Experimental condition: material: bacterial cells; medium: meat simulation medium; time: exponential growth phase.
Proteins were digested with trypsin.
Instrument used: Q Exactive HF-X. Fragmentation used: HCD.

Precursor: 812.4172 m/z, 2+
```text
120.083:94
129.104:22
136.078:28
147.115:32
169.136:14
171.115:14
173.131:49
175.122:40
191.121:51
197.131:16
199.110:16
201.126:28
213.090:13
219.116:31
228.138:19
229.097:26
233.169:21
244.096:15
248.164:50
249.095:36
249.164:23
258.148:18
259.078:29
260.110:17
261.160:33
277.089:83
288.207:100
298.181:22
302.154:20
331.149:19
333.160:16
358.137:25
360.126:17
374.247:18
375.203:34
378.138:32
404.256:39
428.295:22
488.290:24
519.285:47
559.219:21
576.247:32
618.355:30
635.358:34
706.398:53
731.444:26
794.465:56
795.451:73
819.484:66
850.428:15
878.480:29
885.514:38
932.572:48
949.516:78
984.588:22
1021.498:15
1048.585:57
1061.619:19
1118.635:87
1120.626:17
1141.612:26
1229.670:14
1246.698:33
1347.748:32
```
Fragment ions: 120.083 imm. F, 1118.635 y10, 277.089 b2, 819.484 y7, 706.398 y6, 932.572 y8, 175.122 y1, 249.095 a2, 375.203 y3, 635.358 y5, 1246.698 y11, 1347.748 y12, 378.138 b3, 259.078 b2-H2O, 488.290 y4, 1061.619 y9, 360.126 b3-H2O, 1229.670 y11-NH3, 213.090 b2-CH4SO
Top hit: M(ox)ETQGEILAFIAER (0.99)
Modifications: oxidation on M1
Chemical formula: C70H114N18O24S
Calculated monoisotopic mass: 1622.7974 Da
Explained intensity: 36%
Bond coverage: 11 of 13
Observed mass: 1622.820 Da
Stretches of unproven order: M1-E2, A12-E13